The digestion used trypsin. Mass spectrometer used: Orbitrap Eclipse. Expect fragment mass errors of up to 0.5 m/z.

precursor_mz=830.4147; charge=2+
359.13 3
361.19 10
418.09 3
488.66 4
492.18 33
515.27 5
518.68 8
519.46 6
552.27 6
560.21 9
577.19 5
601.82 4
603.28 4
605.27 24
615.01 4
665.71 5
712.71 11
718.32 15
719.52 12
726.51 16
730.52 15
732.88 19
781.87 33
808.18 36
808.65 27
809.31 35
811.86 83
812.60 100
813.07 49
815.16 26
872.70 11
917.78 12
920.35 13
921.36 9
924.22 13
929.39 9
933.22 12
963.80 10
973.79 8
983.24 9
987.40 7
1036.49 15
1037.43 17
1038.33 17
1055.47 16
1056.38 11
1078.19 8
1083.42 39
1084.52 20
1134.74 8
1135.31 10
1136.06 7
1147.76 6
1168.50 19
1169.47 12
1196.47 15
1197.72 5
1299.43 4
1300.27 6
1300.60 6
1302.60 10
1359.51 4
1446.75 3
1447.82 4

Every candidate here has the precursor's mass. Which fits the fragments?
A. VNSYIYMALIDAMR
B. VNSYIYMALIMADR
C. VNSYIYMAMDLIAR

B - VNSYIYMALIMADR. Tally of matched b and y ions: 11 for A, 13 for B and 8 for C.

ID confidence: 0.99
Peak assignments:
1083.42: y9
492.18: y4
605.27: y5
1084.52: y9 isotope
1168.50: b10
1037.43: b9-H2O
1055.47: b9
1196.47: y10
718.32: y6
920.35: y8
1169.47: b10 isotope
1056.38: b9 isotope
361.19: y3
560.21: b5-NH3
921.36: y8 isotope
577.19: b5
1359.51: y11
1299.43: b11
1446.75: y12